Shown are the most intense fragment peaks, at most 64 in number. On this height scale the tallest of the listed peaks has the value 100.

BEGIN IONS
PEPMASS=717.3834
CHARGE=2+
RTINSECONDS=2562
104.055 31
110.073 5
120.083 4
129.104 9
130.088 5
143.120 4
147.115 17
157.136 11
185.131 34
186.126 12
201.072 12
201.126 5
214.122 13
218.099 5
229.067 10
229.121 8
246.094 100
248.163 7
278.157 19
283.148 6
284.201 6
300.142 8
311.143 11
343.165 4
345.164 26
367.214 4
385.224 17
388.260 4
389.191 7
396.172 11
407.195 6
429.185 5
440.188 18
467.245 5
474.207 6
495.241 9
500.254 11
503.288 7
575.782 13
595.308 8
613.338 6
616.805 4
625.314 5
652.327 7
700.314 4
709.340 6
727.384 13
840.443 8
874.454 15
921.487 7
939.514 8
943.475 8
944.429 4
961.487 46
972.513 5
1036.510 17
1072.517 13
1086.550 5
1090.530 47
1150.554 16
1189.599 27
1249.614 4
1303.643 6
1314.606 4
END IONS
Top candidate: IAVNN(+0.98)GM(+15.99)TLDQIK
P(correct): 98%
Not ruled out: -
Mods: deamidation on N5 and oxidation on M7; Calculated mass: 1432.7232 Da; Intensity explained: 28%; Bonds covered: 7 of 12; Source protein: LysM peptidoglycan-binding domain-containing protein (RAK27_17495, A0AAW9KE95); Protein positions: 162-174; Protein's organism: Carnobacterium maltaromaticum
Peak identities: 147.115 [y1]; 388.260 [y3]; 503.288 [y4]; 921.487 [y8]; 1036.510 [y9]; 1150.554 [y10]; 575.782 [y10^2]; 1249.614 [y11]; 625.314 [y11^2]; 185.131 [b2]; 284.201 [b3]; 129.104 [y1-H2O]; 130.088 [y1-NH3]; 972.513 [y9-CH4SO]; 1086.550 [y10-CH4SO]; 616.805 [y11-NH3^2]; 1303.643 [y12-NH3]; 652.327 [y12-NH3^2]; 700.314 [b7-NH3]; 157.136 [a2]; 104.055 [immonium M]

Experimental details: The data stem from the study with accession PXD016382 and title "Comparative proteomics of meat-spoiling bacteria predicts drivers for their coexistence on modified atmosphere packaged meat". Experimental condition: material: bacterial cells; medium: meat simulation medium; time: exponential growth phase. The peptides come from proteins digested with trypsin. Tandem mass spectra were obtained on Q Exactive HF-X by means of HCD fragmentation.